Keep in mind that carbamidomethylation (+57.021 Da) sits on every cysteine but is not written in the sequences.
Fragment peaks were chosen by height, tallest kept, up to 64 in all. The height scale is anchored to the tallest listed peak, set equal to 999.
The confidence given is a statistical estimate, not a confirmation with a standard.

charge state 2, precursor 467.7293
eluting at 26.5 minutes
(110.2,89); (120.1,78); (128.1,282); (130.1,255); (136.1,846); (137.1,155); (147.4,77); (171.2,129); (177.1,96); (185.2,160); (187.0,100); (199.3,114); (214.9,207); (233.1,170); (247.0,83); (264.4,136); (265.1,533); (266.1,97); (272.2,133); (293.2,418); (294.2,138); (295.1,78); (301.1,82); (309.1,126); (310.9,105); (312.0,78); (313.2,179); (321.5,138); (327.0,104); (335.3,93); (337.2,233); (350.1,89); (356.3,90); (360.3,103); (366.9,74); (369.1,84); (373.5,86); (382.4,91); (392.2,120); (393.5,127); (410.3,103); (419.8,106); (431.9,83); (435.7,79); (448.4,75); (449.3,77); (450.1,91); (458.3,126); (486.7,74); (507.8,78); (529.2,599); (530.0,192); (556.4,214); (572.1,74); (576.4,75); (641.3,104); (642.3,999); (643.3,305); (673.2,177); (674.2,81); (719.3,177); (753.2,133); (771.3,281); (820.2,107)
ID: YEISEQR(+10)
Estimated confidence: near certain, 98%
Molecular formula: C33[13C]6H61N7[15N]4O15; Explained intensity: 34%; Cleavages seen: 5 of 6; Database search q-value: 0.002; Precursor neutral mass: 933.444 Da; Residues whose order the peaks leave open: S4-E5
Peak labels: 185.2 -> y1, 265.1 -> a2, 293.2 -> b2, 313.2 -> y2, 529.2 -> y4, 530.0 -> y4 iso1, 642.3 -> y5, 643.3 -> y5 iso1, 771.3 -> y6

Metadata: The biological material was derived from Sus scrofa domesticus. Experimental condition: material: articular cartilage explant; medium: SILAC DMEM with 10% dialyzed FBS, heavy arginine and lysine. Cleavage enzyme: trypsin. Fragmentation: HCD; instrument: Orbitrap Fusion Lumos. Low-resolution MS/MS; allow 0.5 m/z on fragment masses.